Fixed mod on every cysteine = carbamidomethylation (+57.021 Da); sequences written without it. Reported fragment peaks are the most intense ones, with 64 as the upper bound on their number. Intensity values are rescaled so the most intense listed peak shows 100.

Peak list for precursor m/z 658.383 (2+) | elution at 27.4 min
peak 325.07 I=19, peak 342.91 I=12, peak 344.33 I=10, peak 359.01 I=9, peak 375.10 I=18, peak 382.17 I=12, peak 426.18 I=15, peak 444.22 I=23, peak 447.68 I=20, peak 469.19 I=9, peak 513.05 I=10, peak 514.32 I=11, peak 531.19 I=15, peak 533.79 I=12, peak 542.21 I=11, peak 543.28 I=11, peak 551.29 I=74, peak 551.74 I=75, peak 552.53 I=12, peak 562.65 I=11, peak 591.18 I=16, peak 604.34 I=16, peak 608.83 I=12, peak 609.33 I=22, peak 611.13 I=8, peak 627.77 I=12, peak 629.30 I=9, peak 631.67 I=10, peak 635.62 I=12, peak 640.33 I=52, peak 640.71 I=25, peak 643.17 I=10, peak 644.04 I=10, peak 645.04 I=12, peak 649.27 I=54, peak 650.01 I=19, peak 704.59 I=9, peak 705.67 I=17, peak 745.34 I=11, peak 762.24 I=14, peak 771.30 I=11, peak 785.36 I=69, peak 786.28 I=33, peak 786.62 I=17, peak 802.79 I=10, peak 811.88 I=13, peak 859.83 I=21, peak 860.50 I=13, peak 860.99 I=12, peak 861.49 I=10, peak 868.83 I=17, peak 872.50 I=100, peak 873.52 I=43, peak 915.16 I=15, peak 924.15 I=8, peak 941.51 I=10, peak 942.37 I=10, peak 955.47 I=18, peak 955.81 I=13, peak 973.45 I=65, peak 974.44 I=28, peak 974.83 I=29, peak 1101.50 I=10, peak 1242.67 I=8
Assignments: b3-H2O 325.07, y3 375.10, b4-H2O 426.18, b4 444.22, b5 531.19, y10++ 551.74, y11++ 608.83, parent-H2O++ 649.27, y7 785.36, y7 iso1 786.28, y8 872.50, y8 iso1 873.52, b9 941.51, y9-H2O 955.47, y9 973.45, y9 iso1 974.44, y10 1101.50
First choice: VDKTSPLSLISR [low, 50%] or VDKTSPLSIISR [low, 50%]

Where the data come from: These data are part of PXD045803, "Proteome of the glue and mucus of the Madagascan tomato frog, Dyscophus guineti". The sample is from Dyscophus guineti. Conditions of this sample: time: adult. The proteins underwent trypsin digestion. Spectrometer: Q Exactive. Low-resolution MS/MS; allow 0.5 m/z on fragment masses.